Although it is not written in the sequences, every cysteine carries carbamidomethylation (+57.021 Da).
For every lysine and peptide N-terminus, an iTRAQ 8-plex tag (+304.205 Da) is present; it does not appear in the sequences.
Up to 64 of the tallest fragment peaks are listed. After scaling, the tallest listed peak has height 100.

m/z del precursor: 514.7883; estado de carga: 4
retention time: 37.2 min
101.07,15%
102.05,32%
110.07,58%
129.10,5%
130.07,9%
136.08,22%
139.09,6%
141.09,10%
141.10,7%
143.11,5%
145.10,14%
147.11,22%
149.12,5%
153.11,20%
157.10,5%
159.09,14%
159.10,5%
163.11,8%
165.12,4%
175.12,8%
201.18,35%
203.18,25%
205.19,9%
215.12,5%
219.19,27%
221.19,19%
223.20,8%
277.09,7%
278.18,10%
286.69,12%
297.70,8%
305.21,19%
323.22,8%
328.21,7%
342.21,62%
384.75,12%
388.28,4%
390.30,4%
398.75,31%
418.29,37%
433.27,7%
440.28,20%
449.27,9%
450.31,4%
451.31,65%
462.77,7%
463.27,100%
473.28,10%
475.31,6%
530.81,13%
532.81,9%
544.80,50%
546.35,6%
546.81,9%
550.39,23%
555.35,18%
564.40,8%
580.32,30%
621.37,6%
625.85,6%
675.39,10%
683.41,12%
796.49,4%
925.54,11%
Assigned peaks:
101.07  immonium Q
102.05  immonium E
110.07  immonium H
136.08  immonium Y
277.09  M(+15.99)E internal
278.18  b2++
342.21  b3++
390.30  a1+
398.75  b4++
418.29  b1+
451.31  y1+
463.27  b5++
544.80  b6++
550.39  y2+
555.35  b2+
580.32  b7++
683.41  b3+
796.49  b4+
925.54  b5+
Sequence: IHQIEYAM(+15.99)EAVK
P(correct): 0.99
Chemical formula: C78[13C]14H150N22[15N]2O26S; Theoretical neutral mass: 2055.1284 Da; Error: -2.1 ppm; Share of listed intensity explained: 56%; Bond coverage: 9 of 11; From protein: Proteasome subunit alpha type (PSMA1, A0A8C2S4C6); Species: Capra hircus; Precursor neutral mass: 2055.124 Da; Residues whose order the peaks leave open: M8-A10

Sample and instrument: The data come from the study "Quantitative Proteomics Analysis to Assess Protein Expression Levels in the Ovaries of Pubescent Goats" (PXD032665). Material from Capra hircus was analysed. Sample details: strain: Anhui white goat; material: ovary; itraq mix: prepubertal and pubertal ovaries. Digestion enzyme: trypsin. MS/MS acquired on Q Exactive HF.